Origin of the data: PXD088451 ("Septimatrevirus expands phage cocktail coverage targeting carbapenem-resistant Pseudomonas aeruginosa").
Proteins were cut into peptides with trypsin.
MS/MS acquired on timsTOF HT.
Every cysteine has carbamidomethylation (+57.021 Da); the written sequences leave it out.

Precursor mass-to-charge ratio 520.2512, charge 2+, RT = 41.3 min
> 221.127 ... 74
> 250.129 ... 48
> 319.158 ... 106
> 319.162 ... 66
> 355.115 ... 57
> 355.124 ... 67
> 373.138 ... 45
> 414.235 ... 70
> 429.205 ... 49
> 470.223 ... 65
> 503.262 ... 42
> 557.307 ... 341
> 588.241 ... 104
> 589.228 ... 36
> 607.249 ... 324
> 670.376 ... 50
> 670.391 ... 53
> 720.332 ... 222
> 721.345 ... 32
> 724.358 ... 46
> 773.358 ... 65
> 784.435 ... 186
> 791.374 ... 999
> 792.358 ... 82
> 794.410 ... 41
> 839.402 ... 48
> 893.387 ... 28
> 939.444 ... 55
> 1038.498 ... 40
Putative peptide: TFAICQN[+0.9840]GK
Chance of being right: 95%
Mods: deamidation on N7
Molecular formula: C44H70N12O15S
Monoisotopic mass: 1038.4804 Da
Precursor error: +7.1 ppm
Share of listed intensity explained: 51%
Bond coverage: 5 of 8
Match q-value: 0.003
Marked peaks:
221.127: a(2)
319.162: y(3)
607.249: y(5)
720.332: y(6)
721.345: b(6)
791.374: y(7)
893.387: b(8)